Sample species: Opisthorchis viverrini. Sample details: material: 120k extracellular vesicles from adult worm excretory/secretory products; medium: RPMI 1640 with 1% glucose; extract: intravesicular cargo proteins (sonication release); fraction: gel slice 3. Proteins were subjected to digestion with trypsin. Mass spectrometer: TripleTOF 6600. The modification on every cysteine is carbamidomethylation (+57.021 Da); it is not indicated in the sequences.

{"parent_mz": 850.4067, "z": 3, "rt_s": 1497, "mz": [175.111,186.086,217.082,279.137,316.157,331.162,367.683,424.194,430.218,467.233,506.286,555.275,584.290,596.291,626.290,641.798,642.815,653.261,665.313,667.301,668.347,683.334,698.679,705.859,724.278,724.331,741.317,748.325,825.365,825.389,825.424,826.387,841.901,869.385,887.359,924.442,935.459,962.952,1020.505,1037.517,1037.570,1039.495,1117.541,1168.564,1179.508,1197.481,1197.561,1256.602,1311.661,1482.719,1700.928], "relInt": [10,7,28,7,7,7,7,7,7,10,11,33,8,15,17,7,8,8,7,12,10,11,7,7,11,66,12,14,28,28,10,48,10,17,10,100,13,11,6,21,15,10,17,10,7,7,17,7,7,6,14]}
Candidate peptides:
  SEVPAAAGPESATGESALVTGAEYER - 99%
Modifications: none
Chemical formula: C107H169N29O43
Monoisotopic mass: 2548.1929 Da
Error: +2.1 ppm
Intensity explained: 50%
Bonds covered: 14 of 25
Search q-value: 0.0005
Order not fixed by the main ion series: S1-E2, P4-A6, P9-A12, G14-A17, Y24-R26
Annotation: [(924.442, "y8"), (724.331, "y6"), (555.275, "b6"), (217.082, "b2"), (825.365, "y7"), (1037.517, "y9"), (1117.541, "y23^2+"), (626.290, "b7"), (596.291, "y4"), (667.301, "y5"), (683.334, "b8"), (467.233, "y3"), (1168.564, "b13"), (316.157, "b3"), (665.313, "b8-H2O"), (1020.505, "y9-NH3"), (1482.719, "y14")]